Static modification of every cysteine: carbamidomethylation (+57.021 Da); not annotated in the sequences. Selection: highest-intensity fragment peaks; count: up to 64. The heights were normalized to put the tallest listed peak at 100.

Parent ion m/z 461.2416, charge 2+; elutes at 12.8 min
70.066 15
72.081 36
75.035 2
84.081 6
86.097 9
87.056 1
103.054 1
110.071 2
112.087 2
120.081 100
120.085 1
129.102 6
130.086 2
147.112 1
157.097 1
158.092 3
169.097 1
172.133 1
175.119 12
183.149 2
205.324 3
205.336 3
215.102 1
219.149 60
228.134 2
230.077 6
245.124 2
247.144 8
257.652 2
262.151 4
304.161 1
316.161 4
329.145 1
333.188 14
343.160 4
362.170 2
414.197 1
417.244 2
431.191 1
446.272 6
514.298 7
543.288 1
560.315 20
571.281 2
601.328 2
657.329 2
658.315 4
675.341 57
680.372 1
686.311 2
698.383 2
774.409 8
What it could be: {"FVDNIASR": 0.99}
Modified residues: none
Chemical formula: C40H64N12O13
Calculated mass: 920.4716 Da
Explained intensity: 85%
Cleavages seen: 7 of 7
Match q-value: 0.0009
From protein: Small ribosomal subunit protein mS27 (Mrps27, Q8BK72)
Location: 75-82
Taxon: Mus musculus
Order not fixed by the main ion series: none
Peak labels: 120.08 F immonium, 219.15 a2, 675.34 y6, 72.08 V immonium, 560.32 y5, 333.19 y3, 175.12 y1, 86.10 L/I immonium, 774.41 y7, 247.14 b2, 446.27 y4, 230.08 int. DN, 343.16 int. DNI, 262.15 y2, 658.32 y6-NH3, 316.16 y3-NH3, 158.09 y1-NH3, 362.17 b3, 245.12 y2-NH3, 112.09 R-NH3 immonium, 657.33 y6-H2O, 571.28 b5-H2O, 228.13 int. NI, 543.29 y5-NH3, 215.10 int. VD, 87.06 N immonium, 414.20 int. DNIA, 329.15 int. VDN

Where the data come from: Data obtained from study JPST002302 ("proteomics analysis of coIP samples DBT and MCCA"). Species of origin: Mus musculus. Sample details: treatment: IgG control pull-down. Peptides were generated by digestion with trypsin. MS instrument: Q Exactive | fragmentation: HCD.